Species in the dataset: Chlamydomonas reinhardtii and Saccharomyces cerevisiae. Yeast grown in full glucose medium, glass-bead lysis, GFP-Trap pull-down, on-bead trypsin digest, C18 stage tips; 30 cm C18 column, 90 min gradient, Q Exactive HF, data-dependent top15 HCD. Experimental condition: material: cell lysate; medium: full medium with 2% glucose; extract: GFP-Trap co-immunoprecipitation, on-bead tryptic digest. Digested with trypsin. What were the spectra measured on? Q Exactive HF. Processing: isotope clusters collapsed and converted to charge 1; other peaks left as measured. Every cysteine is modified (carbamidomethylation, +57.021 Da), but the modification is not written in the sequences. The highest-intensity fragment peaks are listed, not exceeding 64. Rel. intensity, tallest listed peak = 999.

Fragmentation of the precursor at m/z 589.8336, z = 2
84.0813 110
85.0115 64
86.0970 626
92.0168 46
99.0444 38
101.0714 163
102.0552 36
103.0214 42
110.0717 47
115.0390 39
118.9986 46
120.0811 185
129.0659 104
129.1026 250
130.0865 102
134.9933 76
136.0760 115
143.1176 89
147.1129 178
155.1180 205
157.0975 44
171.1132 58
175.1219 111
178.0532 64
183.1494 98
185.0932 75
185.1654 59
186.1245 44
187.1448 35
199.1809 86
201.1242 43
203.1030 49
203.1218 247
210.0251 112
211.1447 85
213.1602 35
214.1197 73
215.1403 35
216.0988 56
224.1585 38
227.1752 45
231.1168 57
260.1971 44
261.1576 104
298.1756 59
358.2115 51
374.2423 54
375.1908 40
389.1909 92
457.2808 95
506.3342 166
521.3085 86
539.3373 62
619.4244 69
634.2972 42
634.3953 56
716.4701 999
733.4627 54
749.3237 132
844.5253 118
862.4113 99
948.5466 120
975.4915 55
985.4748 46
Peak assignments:
immonium K-NH3 84.0813
immonium L/I 86.0970
immonium Q 101.0714
immonium F 120.0811
y1-H2O 129.1026
y1-NH3 130.0865
y1 147.1129
a2 203.1218
b2 231.1168
y2 261.1576
y3 374.2423
y4 521.3085
y5 634.3953
y6 733.4627
y8 948.5466
Plausible peptides:
1) VMSQVLFLNK, probability 0.99
Elemental formula: C54H91N13O14S
Calculated monoisotopic mass: 1177.6529 Da
Explained intensity: 35%
Protein's organism: Saccharomyces cerevisiae
Precursor neutral mass: 1177.653 Da
Order not shown by the fragments: V1-M2, S3-Q4